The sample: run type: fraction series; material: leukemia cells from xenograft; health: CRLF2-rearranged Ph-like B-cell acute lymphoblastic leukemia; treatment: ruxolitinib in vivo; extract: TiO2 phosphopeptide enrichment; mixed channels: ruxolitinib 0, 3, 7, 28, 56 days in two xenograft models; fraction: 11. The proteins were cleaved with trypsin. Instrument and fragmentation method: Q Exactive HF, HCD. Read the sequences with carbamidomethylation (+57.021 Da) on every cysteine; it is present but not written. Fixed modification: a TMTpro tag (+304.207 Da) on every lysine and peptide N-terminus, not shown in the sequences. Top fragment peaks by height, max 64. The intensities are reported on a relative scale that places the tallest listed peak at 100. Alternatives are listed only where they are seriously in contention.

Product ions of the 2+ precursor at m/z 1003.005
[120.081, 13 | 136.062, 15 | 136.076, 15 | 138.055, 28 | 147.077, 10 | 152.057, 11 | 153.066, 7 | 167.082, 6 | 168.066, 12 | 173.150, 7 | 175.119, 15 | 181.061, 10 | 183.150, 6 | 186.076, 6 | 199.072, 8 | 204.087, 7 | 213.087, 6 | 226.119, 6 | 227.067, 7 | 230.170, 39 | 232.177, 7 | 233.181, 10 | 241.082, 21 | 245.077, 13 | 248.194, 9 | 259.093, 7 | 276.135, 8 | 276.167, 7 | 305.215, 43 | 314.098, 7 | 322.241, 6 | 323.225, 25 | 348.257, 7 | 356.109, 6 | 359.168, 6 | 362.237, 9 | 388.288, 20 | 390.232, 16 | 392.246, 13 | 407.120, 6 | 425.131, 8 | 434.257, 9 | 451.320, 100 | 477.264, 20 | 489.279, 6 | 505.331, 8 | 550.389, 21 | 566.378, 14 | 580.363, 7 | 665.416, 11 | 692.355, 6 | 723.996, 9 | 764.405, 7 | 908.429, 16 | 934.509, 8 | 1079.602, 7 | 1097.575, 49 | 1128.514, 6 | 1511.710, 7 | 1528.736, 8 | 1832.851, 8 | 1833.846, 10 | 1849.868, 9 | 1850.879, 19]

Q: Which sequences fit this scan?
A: GDQSTDYGIFQINSR
Probability correct: 99%

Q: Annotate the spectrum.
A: 175.119 (y1), 489.279 (y4), 764.405 (y6), 934.509 (y8), 1097.575 (y9), 1528.736 (y13), 362.237 (b1), 477.264 (b2), 692.355 (b4), 908.429 (b6), 1128.514 (b8), 359.168 (y3-NH3), 1511.710 (y13-NH3), 120.081 (imm. F), 136.076 (imm. Y), 305.215 (tag ion)

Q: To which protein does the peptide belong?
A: Lysozyme C-2 (Lyz2, P08905), residues 66 to 80.

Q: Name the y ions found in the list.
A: y1, y4, y6, y8, y9 and y13.